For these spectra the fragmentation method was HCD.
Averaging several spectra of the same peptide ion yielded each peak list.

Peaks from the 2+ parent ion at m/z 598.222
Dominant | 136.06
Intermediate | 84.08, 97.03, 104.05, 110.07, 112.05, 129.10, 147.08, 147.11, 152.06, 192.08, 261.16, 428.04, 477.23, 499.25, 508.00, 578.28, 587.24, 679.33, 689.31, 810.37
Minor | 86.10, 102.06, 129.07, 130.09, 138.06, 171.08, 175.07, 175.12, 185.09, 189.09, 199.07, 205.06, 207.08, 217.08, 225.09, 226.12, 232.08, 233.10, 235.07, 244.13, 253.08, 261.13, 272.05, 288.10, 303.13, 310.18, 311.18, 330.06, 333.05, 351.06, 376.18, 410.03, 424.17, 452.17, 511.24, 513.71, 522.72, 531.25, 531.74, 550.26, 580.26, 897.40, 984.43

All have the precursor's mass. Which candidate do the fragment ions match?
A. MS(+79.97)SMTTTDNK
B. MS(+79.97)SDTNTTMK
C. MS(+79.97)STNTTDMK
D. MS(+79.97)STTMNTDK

Answer: A
b and y ions matched in the spectrum: 8 for A, 3 for B, 3 for C and 4 for D.

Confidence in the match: strong
Assignments: 84.08 (imm(K-NH3)) | 104.05 (imm(M)) | 129.10 (y1-H2O) | 130.09 (y1-NH3) | 147.11 (y1) | 244.13 (y2-NH3) | 261.16 (y2) | 288.10 (b3-H3PO4) | 376.18 (y3) | 477.23 (y4) | 578.28 (y5) | 679.33 (y6) | 810.37 (y7) | 897.40 (y8)